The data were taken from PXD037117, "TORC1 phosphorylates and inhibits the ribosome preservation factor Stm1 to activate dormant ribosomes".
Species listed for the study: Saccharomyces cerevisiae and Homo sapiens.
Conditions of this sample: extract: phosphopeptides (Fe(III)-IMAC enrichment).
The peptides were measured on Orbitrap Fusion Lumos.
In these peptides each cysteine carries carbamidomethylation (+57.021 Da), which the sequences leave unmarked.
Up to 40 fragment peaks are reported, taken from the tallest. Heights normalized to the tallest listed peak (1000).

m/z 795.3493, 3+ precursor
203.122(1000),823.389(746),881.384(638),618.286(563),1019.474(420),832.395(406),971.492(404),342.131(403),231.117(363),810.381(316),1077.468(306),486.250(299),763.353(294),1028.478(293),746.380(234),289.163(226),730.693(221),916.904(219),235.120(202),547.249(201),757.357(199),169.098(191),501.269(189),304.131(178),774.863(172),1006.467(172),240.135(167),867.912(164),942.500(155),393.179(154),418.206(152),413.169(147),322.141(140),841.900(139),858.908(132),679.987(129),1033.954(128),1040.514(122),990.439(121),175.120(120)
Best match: VMSSFAPHNSSTS[Phospho]PQKAEEGGR (90%); alternatively VMSSFAPHNSS[Phospho]TSPQKAEEGGR (5%)
Localization is not certain.
Bond coverage: 12 of 21
Observed mass: 2383.026 Da
Stretches of unproven order: V1-M2, P7-S13, P14-Q15
Explained peaks for the first candidate:
175.120,y1
289.163,y3
418.206,y4
547.249,y5
618.286,y6
746.380,y7
971.492,y9
486.250,y9 2+
881.384,y16 2+
916.904,y17 2+
990.439,y18 2+
1033.954,y19 2+
1077.468,y20 2+
231.117,b2
1040.514,y10-H3PO4
832.395,y16-H3PO4 2+
867.912,y17-H3PO4 2+
1028.478,y20-H3PO4 2+
203.122,a2
169.098,int AP
235.120,int PH
304.131,int SSF-H2O
322.141,int SSF
393.179,int SSFA